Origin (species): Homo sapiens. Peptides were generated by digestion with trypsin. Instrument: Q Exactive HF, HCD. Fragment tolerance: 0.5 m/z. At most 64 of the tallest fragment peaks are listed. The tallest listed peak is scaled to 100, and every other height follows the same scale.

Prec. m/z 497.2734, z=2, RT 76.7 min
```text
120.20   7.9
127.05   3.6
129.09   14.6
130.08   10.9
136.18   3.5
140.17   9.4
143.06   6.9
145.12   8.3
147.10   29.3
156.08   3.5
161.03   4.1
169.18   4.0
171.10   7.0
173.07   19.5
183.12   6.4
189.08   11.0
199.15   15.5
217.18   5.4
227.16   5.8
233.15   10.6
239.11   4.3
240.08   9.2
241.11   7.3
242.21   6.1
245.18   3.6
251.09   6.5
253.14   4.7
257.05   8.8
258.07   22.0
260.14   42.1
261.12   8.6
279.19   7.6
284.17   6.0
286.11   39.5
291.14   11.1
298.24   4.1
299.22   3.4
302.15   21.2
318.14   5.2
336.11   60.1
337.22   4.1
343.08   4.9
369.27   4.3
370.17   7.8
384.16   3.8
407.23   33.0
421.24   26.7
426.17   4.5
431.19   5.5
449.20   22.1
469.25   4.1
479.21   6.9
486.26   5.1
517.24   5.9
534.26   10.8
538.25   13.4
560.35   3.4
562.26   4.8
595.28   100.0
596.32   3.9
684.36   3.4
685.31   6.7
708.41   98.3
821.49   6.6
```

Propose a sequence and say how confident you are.
1) DGLLGMFLK	very high, 99%

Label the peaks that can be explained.
129.09 y1-H2O
145.12 a2
147.10 y1
173.07 b2
258.07 a3
260.14 y2
286.11 b3
407.23 y3
538.25 y4
595.28 y5
596.32 y5 M+1
708.41 y6
821.49 y7

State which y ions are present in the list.
y1, y2, y3, y4, y5, y6 and y7.

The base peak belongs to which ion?
It is y5 at m/z 595.28: the last 5 residues (GMFLK), charge 1+.